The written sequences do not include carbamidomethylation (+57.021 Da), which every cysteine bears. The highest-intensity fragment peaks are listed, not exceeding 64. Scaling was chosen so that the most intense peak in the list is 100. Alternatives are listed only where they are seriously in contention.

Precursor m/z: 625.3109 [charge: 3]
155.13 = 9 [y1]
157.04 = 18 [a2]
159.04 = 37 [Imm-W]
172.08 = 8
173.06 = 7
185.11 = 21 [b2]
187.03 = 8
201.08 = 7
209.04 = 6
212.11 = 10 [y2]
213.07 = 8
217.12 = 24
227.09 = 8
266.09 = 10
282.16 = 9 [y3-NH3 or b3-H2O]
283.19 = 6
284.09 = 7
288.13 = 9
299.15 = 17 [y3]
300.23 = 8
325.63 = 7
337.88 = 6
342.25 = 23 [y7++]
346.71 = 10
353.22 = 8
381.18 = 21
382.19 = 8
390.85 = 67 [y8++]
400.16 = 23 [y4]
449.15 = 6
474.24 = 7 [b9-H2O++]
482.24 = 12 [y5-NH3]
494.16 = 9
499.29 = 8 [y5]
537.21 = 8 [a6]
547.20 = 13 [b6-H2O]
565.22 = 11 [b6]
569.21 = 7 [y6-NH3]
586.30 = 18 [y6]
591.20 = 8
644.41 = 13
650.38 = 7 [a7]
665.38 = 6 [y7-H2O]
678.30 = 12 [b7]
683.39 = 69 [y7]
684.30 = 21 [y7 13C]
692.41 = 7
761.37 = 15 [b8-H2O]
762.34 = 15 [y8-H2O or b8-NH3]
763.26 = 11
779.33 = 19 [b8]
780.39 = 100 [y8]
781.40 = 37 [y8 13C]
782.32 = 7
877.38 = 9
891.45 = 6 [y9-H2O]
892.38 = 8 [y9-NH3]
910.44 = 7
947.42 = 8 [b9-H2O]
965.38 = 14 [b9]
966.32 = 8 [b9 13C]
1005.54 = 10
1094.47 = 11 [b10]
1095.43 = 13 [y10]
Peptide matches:
1) SPDGAHLTWEPPSVTSGK[Label:13C(6)15N(2)] | 99%
Elemental formula: C76[13C]6H124N20[15N]2O28 | Theoretical neutral mass: 1872.9097 Da | Error: +0.6 ppm | Share of listed intensity explained: 72% | Backbone bonds with an ion: 13 of 17 | Source protein: Host cell factor 1 (HCFC1, P51610) | Residues: 1902-1919 | Observed mass: 1872.911 Da | Stretches of unproven order: S1-P2, D3-H6

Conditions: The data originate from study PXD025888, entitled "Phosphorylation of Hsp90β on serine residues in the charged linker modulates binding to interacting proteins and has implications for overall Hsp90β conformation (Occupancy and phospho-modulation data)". The sample is from Homo sapiens. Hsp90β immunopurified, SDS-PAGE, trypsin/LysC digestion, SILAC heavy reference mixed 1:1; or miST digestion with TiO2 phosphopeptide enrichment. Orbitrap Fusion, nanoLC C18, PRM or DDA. Tandem mass spectra were obtained on Orbitrap Fusion. MS2 resolution: low (0.5 m/z tolerance).